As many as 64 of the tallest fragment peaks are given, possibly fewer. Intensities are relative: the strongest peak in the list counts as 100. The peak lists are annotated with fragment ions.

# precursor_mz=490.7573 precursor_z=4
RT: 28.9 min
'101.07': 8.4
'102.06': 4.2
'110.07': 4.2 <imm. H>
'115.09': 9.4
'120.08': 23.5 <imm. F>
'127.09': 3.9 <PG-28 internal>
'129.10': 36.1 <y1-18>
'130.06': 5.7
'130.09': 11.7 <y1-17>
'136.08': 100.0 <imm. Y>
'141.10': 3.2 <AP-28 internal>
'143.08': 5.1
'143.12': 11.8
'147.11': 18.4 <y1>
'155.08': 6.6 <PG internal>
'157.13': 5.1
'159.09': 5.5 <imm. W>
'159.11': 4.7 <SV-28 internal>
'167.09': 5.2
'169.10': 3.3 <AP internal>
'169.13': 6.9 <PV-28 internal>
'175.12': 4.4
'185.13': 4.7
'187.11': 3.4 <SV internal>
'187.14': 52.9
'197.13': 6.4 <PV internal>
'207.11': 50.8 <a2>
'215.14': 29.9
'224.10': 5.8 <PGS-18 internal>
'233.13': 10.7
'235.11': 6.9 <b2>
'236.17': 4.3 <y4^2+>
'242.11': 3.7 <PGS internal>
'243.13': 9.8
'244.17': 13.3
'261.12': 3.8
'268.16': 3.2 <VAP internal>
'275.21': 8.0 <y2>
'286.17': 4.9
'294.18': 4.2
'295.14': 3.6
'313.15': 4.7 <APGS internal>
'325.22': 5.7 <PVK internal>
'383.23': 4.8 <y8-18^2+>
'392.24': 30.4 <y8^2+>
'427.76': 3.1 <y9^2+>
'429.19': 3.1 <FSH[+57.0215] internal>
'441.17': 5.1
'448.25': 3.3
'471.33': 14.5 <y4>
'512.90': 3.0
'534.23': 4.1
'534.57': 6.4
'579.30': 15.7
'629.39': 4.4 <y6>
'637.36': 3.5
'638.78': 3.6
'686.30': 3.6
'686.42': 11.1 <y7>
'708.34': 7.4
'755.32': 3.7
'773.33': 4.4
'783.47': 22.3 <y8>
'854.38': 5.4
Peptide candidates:
1) AYFSH[+57.0215]WASVAPGSAPVKK, probability 35%

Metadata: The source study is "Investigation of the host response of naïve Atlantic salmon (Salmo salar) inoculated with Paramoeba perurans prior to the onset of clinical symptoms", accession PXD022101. This one is from Salmo salar. Experimental condition: material: blood serum. Digested with trypsin. MS instrument: Q Exactive | fragmentation: HCD.